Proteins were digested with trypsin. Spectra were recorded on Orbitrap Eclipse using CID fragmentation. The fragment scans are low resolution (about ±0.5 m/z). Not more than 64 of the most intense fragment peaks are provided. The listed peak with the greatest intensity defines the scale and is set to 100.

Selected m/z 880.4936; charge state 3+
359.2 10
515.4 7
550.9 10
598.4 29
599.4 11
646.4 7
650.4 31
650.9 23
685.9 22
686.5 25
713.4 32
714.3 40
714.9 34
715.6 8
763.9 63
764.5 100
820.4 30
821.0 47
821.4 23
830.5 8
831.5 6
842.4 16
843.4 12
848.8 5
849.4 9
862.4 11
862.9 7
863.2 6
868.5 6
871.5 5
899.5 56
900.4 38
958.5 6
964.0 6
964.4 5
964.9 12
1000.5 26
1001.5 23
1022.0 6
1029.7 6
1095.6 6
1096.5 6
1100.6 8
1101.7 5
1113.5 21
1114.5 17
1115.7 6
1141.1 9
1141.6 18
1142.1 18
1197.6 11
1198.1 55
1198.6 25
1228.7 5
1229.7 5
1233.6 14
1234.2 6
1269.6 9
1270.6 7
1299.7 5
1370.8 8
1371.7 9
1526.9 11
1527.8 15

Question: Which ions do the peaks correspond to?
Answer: 359.2: y3 +IAR, 598.4: y6 +PAA, 713.4: y7 +D, 842.4: y8 +E, 899.5: y9 +G, 1000.5: y10 +T, 1113.5: y11 +L, 1269.6: y13 +GV, 646.4: b3 +(+304.21)-ELV, 830.5: b5 +AL, 958.5: b7 +GA, 1029.7: b8 +A, 515.4: b8++, 1100.6: b9 +A, 550.9: b9++, 1228.7: b10 +Q, 1299.7: b11 +A, 650.4: b11++, 1370.8: b12 +A, 685.9: b12++, 714.3: b13++ +G, 1526.9: b14 +V, 763.9: b14++, 821.0: b15++ +L, 964.0: b18++ +TGE, 1141.6: b22++, 1198.1: b23++ +I, 1233.6: b24++ +A, 1095.6: y11-H2O, 599.4: y6 isotope, 900.4: y9 isotope, 1101.7: b9 isotope, 1114.5: y11 isotope, 1270.6: y13 isotope

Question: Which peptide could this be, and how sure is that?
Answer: (+304.21)-ELVALGAAAQAAGVLTGEDPAAIAR, firm, 99%

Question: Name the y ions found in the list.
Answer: y3, y6, y7, y8, y9, y10, y11 and y13.

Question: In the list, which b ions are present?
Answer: b3, b5, b7, b8, b9, b10, b11, b12, b13, b14, b15, b18, b22, b23 and b24.

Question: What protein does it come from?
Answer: Xylulose kinase (xylB, A0A291Q227), residues 419 to 443.